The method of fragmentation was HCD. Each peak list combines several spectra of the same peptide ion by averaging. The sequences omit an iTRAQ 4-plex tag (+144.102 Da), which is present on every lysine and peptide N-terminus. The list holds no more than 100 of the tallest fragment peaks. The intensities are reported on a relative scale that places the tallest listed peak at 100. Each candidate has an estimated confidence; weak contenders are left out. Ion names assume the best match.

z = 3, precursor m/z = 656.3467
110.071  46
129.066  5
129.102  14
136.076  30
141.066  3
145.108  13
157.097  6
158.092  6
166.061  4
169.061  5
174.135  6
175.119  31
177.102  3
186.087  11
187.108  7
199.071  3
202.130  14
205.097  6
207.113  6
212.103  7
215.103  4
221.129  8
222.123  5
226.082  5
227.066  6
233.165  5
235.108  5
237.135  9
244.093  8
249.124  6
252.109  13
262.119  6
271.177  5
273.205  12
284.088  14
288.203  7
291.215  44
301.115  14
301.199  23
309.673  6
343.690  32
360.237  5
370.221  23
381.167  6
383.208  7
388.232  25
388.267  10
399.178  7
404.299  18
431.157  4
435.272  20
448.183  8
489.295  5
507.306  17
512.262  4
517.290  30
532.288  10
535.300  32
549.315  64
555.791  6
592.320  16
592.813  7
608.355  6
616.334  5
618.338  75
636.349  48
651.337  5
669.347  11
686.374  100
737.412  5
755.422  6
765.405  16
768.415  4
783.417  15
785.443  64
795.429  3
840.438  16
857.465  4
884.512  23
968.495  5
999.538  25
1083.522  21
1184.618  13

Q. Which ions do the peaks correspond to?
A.
110.071  imm. H
145.108  whole tag
158.092  y1-NH3
174.135  a1
175.119  y1
177.102  int(FG-CO)
186.087  int(GQ)
187.108  int(VS)
202.130  b1
205.097  int(FG)
207.113  int(SF-CO)
215.103  int(DV)
221.129  int(FT-CO)
235.108  int(SF)
237.135  int(VH)
244.093  int(QD)
249.124  int(FT)
252.109  int(HN)
262.119  int(NF)
271.177  y2-NH3
273.205  a2
288.203  y2
301.115  int(GQD)
301.199  b2
343.690  y5^2
360.237  a3
370.221  b3-H2O
388.232  b3
399.178  int(HNF)
435.272  y3
448.183  int(FGQD)
507.306  a4
512.262  int(HNFL)
517.290  b4-H2O
532.288  y4-NH3
535.300  b4
549.315  y4
555.791  y9-NH3^2
592.813  y10^2
608.355  a5
618.338  b5-H2O
636.349  b5
669.347  y5-NH3
686.374  y5
755.422  a6
765.405  b6-H2O
768.415  y6-NH3
783.417  b6
785.443  y6
840.438  b7
884.512  y7
968.495  b8
999.538  y8
1083.522  b9
1184.618  y10

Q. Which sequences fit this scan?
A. GVSFTFGQDVVHNFLR
ID confidence: 0.99

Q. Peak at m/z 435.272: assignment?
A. Peak at m/z 435.272, assigned y3: the last 3 residues (FLR), charge 1+.